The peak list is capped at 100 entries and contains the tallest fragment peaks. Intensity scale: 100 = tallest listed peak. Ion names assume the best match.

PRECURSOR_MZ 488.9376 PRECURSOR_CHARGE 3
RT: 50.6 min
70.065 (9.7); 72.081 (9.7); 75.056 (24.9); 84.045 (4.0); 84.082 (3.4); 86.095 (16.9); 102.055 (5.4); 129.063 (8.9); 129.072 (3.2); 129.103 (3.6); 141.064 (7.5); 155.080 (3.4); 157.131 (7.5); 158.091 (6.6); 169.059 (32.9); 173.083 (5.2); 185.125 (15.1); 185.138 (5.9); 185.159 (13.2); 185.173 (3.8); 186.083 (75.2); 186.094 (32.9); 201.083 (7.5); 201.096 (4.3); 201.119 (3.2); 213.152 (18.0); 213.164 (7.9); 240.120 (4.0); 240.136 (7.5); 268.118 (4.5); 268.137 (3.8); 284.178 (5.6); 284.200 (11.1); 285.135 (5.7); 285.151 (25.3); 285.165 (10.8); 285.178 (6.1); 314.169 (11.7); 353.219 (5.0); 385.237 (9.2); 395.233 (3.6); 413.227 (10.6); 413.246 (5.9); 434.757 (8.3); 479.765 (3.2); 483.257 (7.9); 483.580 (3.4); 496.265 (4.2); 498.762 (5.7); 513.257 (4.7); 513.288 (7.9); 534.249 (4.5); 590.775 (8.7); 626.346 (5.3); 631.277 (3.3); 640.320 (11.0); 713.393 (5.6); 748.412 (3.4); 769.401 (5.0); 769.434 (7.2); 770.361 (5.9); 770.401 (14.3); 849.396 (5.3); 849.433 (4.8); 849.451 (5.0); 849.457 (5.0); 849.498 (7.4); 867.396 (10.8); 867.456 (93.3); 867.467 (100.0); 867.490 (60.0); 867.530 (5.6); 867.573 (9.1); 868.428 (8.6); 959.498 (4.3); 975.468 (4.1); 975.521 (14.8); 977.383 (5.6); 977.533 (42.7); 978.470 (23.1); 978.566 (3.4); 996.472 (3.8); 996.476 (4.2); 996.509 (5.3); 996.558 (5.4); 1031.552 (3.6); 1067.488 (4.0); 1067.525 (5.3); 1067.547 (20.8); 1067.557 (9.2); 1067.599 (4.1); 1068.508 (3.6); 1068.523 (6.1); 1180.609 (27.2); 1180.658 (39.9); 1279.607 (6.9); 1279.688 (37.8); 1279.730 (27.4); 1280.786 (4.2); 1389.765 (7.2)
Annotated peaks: y8 at 867.467 | b2 at 186.083 | y12 at 1279.688 | b2-NH3 at 169.059 | y11 at 1180.609 | b3 at 285.151 | y9-H2O at 978.470 | y10 at 1067.547 | immonium L/I at 86.095 | y7 at 770.401 | int. LAE at 314.169 | int. VLA at 284.200 | immonium P at 70.065 | immonium V at 72.081 | prec-NH3 3+ at 483.257 | y4 at 513.288 | y13-H2O at 1389.765 | a2 at 158.091 | y9 2+ at 498.762 | y6 at 713.393 | y2 at 284.178 | immonium E at 102.055 | y5 at 626.346 | y9 at 996.509 | y8-H2O at 849.457 | y4-NH3 at 496.265 | immonium E-H2O at 84.045 | b3-NH3 at 268.137 | y1-H2O at 129.103 | immonium K-NH3 at 84.082
Candidates:
- GQVLAEPGSIQTHK (99%)
Chemical formula: C63H105N19O21
Monoisotopic mass: 1463.7732 Da
Error: +12.1 ppm
Share of listed intensity explained: 41%
Protein: Elongation factor Tu (tuf, A5VJ92)
Protein positions: 292-305
Species: Limosilactobacillus reuteri
Precursor neutral mass: 1463.791 Da
Order not fixed by the main ion series: G1-Q2, Q11-T12, H13-K14

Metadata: The study characterizes membrane vesicles shed by Lactobacillus species and compares the protein content of purified vesicles with that of the producing cell pellets. Vesicles and pellets were harvested at 60 h from anaerobic MRS cultures in biological triplicate and analysed by shotgun proteomics. Experimental condition: organism: Lactobacillus reuteri; strain: ATCC 23272; material: cell pellet; time: 60 h growth; medium: MRS broth, anaerobic. Proteolysis: trypsin. Instrument for these spectra: TripleTOF 5600.